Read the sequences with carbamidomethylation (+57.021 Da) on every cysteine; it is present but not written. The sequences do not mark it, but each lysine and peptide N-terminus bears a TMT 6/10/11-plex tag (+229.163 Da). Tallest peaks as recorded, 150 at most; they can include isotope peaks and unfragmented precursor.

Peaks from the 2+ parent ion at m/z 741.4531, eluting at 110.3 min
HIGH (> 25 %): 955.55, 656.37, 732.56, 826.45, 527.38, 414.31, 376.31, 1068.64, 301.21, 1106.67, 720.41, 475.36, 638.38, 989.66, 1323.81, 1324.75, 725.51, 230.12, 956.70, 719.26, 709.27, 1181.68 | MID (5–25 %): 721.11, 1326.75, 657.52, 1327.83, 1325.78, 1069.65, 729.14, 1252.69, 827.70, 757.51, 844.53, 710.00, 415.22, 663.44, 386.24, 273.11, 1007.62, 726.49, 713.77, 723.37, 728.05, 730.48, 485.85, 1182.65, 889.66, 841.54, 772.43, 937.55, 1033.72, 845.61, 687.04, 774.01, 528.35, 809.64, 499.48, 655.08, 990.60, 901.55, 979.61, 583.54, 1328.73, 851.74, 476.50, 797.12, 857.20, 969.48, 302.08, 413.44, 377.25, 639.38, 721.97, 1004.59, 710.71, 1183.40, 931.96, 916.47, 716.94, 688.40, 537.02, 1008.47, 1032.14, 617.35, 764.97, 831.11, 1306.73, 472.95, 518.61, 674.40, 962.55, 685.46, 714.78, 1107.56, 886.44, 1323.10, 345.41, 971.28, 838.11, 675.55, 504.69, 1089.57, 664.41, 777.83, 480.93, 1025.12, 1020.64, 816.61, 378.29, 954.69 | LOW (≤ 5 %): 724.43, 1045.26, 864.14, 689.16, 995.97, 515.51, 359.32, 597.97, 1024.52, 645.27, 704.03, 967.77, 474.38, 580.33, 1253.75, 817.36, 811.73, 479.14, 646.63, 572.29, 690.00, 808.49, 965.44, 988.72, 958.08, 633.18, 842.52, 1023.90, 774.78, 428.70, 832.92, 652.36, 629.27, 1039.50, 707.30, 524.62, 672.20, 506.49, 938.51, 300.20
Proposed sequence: ALIETSYVK [secure]
Modifications: only the fixed ones
Chemical formula: C63[13C]8H118N12[15N]2O19
Theoretical neutral mass: 1480.8907 Da
Mass error: +0.7 ppm
Matched intensity: 54%
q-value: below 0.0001
Residues the ladder does not order: none
Fragment assignments: b1 = 301.21, y1 = 376.31, y1 13C = 377.25, a2 = 386.24, b2 = 414.31, b2 13C = 415.22, y2 = 475.36, y2 13C = 476.50, a3 = 499.48, b3 = 527.38, b3 13C = 528.35, y3 = 638.38, y3 13C = 639.38, b4 = 656.37, b4 13C = 657.52, y4 = 725.51, y4 13C = 726.49, prec-H2O^2 = 732.56, b5 = 757.51, y5-H2O = 808.49, y5 = 826.45, b6 = 844.53, b6 13C = 845.61, y6-H2O = 937.55, y6 = 955.55, y6 13C = 956.70, a7 = 979.61, b7 = 1007.62, b7 13C = 1008.47, y7 = 1068.64, y7 13C = 1069.65, b8 = 1106.67, b8 13C = 1107.56, y8 = 1181.68, y8 13C = 1182.65

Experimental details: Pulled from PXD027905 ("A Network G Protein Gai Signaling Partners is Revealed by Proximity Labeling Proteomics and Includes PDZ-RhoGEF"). Organism(s): Homo sapiens. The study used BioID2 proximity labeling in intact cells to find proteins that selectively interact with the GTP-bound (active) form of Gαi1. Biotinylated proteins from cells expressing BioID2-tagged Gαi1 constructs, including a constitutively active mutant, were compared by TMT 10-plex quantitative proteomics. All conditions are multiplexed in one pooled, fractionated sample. Protease: trypsin. The measurements used Orbitrap Fusion as the mass spectrometer and CID for fragmentation. Expect fragment mass errors of up to 0.5 m/z.